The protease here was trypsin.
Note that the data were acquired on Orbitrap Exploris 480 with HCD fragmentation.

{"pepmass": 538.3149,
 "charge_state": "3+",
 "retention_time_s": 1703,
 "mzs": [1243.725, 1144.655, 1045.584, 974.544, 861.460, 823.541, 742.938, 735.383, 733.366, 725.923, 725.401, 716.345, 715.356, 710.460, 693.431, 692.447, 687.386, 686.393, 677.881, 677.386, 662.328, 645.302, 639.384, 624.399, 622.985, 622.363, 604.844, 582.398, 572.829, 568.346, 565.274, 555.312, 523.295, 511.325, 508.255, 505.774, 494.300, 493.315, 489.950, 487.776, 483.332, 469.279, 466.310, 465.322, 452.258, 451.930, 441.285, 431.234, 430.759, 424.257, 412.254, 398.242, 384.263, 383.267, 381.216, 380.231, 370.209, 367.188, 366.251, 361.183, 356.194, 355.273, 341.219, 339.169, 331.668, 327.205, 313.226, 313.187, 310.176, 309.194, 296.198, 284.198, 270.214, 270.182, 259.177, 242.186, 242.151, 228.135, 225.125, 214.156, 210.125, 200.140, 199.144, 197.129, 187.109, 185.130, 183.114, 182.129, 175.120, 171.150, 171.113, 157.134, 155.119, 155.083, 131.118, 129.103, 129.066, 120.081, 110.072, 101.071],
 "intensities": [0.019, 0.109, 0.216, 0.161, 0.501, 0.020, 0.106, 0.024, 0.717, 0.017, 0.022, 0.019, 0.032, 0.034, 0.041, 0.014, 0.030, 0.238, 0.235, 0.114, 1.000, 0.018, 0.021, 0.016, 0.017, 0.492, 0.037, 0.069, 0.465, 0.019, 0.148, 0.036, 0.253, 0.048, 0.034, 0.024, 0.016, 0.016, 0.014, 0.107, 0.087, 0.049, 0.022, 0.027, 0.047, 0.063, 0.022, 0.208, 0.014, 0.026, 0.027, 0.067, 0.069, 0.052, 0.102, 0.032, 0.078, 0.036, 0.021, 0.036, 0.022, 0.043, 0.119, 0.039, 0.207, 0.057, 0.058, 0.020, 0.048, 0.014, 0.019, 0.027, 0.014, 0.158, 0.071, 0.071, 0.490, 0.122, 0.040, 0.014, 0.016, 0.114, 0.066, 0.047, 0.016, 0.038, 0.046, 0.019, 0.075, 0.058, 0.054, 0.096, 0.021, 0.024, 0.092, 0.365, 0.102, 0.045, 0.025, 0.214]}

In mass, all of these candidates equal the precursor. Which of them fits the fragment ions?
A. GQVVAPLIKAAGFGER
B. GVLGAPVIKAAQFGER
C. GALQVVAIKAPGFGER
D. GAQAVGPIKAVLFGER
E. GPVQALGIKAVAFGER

C, that is, GALQVVAIKAPGFGER. Matches among the b and y ions: 4 for A, 6 for B, 26 for C, 5 for D and 4 for E.

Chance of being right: 0.99
Fragment assignments:
662.328: y6
733.366: y7
861.460: y8
622.363: y12(2+)
242.151: b3
572.829: y11(2+)
523.295: y10(2+)
686.393: y13(2+)
677.881: y13-NH3(2+)
1045.584: y10
101.071: a2
431.234: y8(2+)
331.668: y6(2+)
974.544: y9
270.182: int. VVA
565.274: y5
228.135: int. QV
341.219: int. LQV
677.386: y13-H2O(2+)
200.140: int. KA
1144.655: y11
487.776: y9(2+)
742.938: y14(2+)
129.066: b2
157.134: int. AL-CO
370.209: b4
175.120: y1
242.186: int. IK
384.263: int. AIKA
398.242: int. QVVA
199.144: int. VV
313.226: int. AIK
171.150: int. VV-CO
327.205: int. QVV
171.113: int. VA
383.267: int. VVAI
469.279: b5
120.081: imm F
185.130: int. AL
367.188: y7(2+)
361.183: y3
508.255: y4
715.356: y7-H2O
284.198: int. VAI
412.254: int. ALQV
155.083: int. PG
441.285: a5
639.384: b7
313.187: int. ALQ
1243.725: y12
568.346: b6
716.345: y7-NH3
645.302: y6-NH3
214.156: a3